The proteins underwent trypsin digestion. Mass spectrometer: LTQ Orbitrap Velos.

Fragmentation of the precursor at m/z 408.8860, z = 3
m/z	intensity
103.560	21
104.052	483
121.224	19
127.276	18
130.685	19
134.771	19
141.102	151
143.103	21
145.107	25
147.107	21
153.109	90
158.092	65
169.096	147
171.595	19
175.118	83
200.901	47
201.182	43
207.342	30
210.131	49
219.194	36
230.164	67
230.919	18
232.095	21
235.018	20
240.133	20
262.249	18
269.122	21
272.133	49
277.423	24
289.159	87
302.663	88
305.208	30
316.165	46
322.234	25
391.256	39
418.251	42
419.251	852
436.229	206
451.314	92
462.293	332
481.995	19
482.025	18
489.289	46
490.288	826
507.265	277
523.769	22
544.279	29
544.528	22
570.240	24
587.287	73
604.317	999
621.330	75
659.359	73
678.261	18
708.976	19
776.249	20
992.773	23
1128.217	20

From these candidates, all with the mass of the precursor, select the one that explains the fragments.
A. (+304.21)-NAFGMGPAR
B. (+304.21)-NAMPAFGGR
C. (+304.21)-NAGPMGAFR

Answer: B, (+304.21)-NAMPAFGGR. b and y ions matched: 3 for A, 9 for B and 3 for C.

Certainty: 99%
Assignments: 604.317 [y6], 419.251 [b1], 490.288 [b2], 104.052 [immonium M], 462.293 [a2], 507.265 [y5], 436.229 [y4], 141.102 [int(PA-CO)], 169.096 [int(PA)], 302.663 [y6++], 289.159 [y3], 175.118 [y1], 621.330 [b3], 587.287 [y6-NH3], 158.092 [y1-NH3], 272.133 [y3-NH3], 316.165 [int(PAF)], 391.256 [a1]